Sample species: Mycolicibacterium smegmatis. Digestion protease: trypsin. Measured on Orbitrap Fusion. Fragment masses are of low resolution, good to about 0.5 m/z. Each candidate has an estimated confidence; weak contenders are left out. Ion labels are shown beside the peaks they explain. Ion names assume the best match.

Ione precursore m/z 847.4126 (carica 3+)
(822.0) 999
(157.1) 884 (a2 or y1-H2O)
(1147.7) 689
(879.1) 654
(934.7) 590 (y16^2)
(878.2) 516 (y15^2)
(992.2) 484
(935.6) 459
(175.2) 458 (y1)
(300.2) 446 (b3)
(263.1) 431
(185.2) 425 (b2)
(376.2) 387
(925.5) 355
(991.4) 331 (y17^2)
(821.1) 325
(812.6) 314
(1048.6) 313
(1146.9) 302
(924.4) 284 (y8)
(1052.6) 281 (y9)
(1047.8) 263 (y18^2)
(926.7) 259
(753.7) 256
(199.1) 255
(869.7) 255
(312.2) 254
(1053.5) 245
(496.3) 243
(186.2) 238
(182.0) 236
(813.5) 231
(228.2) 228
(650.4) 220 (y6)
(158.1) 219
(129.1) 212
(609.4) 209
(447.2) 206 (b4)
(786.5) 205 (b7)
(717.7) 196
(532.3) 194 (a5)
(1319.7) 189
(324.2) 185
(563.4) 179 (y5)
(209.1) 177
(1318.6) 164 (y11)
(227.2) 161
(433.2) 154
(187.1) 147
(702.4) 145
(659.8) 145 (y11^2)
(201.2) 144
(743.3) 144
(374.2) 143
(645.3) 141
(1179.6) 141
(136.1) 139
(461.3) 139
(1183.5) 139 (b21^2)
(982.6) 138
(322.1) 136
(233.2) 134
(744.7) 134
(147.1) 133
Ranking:
1. ALDM[Oxidation]LLILHADHEQNC[Carbamidomethyl]STSTVR (confidence 99%)
Mods: oxidation on M4 and carbamidomethylation on C16
Mass error: +0.0 ppm
Matched intensity: 33%
Protein match: Citrate synthase (gltA, A0R417)
Residues: 225-246
Neutral mass: 2539.216 Da
Order not shown by the fragments: A1-L2, L8-D11, H12-E13, N15-C16, T18-V21